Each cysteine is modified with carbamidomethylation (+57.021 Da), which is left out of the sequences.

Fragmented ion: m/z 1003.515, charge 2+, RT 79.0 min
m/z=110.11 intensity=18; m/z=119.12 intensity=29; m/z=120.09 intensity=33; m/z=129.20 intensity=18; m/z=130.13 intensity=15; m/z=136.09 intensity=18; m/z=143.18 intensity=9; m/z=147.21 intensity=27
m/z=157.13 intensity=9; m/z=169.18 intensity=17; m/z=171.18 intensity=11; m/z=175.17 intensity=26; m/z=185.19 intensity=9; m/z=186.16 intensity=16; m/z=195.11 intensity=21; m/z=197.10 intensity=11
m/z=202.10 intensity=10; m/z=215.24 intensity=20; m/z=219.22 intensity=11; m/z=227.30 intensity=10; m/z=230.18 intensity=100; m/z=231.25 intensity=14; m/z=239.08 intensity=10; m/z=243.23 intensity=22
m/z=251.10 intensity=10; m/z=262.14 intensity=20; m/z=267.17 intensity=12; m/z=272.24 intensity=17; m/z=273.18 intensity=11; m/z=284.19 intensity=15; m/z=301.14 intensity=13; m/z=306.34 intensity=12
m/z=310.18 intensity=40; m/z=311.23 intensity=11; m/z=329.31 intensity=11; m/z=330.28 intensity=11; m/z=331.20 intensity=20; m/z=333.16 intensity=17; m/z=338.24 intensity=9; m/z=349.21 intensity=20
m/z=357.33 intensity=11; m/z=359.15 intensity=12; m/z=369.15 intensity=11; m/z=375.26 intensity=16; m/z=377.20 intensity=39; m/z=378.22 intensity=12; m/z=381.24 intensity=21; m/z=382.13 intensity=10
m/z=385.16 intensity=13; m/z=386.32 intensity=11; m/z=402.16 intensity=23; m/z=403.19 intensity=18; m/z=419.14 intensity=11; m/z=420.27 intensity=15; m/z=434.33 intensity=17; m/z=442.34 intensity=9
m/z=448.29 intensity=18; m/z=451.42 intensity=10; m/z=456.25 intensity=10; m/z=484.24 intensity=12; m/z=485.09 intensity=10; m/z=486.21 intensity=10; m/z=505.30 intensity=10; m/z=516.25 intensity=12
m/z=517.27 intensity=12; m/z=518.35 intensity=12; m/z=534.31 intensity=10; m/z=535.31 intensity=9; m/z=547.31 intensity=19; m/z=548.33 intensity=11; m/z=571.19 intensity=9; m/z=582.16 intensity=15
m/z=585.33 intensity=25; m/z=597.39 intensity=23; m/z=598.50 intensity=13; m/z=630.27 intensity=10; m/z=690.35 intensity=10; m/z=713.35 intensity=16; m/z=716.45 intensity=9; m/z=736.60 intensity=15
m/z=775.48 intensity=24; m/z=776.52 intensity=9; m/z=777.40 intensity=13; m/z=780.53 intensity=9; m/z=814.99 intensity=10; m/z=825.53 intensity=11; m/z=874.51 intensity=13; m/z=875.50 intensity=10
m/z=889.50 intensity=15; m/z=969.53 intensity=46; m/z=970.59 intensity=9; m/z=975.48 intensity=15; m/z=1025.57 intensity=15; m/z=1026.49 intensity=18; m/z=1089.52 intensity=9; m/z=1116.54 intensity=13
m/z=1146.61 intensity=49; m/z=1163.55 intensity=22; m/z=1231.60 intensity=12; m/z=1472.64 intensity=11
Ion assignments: imm. H at 110.11; imm. F at 120.09; y1-H2O at 129.20; imm. Y at 136.09; y1 at 147.21; a2 at 202.10; b2 at 230.18; y2 at 310.18; a3 at 349.21; b3-H2O at 359.15; b3 at 377.20; b3 iso1 at 378.22; y3 at 381.24; a4 at 420.27; b4 at 448.29; b5 at 535.31; y5 at 597.39; b7-H2O at 713.35; y13^2 at 736.60; y7 at 825.53; y9 at 1025.57
Leading candidate: TQFASPVLHSLLDTDAYK
Confidence in the match: very strong, 99%
Modified residues: none
Theoretical neutral mass: 2005.0157 Da
Explained intensity: 30%
Backbone bonds with an ion: 10 of 17
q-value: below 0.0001
Observed mass: 2005.015 Da
Residues the ladder does not order: T1-Q2, P6-H9, S10-L11, L12-D13, T14-D15

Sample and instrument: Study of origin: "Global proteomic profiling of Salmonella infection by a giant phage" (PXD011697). Sample origin: Salmonella phage SPN3US. The sample: material: cells; medium: M9CA medium with glucose. For digestion, trypsin was used. The experiment used Orbitrap Fusion Lumos as its mass spectrometer. Expect fragment mass errors of up to 0.5 m/z.